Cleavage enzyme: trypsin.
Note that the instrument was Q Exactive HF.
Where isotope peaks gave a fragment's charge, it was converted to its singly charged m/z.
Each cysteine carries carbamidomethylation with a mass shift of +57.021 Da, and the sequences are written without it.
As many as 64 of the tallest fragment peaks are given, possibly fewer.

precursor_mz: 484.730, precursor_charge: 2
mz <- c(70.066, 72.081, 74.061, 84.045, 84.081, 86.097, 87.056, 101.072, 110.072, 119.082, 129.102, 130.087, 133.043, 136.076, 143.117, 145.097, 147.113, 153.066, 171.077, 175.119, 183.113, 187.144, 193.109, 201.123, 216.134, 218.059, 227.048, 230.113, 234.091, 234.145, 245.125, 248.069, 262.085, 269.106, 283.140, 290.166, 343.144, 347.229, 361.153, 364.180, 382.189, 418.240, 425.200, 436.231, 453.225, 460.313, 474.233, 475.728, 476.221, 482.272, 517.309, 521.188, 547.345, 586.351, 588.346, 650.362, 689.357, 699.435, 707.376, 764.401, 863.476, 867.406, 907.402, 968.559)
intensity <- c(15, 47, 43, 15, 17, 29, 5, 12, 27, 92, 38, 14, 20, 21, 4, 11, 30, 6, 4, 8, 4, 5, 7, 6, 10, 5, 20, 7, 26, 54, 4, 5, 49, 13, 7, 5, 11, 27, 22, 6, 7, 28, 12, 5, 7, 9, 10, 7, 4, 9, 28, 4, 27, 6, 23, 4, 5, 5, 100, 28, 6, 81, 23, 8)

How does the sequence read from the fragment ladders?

The uncharged mass of the precursor at m/z 484.730 (2+) is 967.445 Da.

y series | from C-terminus | start H2O + H+ (19.018):
y1 147.113: +128.095 = K
y2 234.145: +87.032 = S
y3 347.229: +113.084 = L/I
y4 460.313: +113.084 = L/I
y5 547.345: +87.032 = S
y6 707.376: +160.031 = C(+57.02)
y7 867.406: +160.030 = C(+57.02)
Gap between the last y ion and the whole peptide (MH+): 101.05 = T

TCCSLLSK matches; calculated mass 967.447 Da. The mass differences alone cannot distinguish L from I.

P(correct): 0.99
Labelled peaks:
mz,ion
74.061,a1
84.081,imm K-NH3
86.097,imm L/I
129.102,y1-H2O
130.087,y1-NH3
133.043,imm C(cam)
147.113,y1
183.113,internal SL-H2O
201.123,internal SL
216.134,y2-H2O
234.091,a2
234.145,y2
248.069,internal CS
262.085,b2
343.144,internal CSL-H2O
347.229,y3
361.153,internal CSL
425.200,y7-H2O^2+
460.313,y4
475.728,parent-H2O^2+
476.221,parent-NH3^2+
521.188,internal CCSL
547.345,y5
707.376,y6
867.406,y7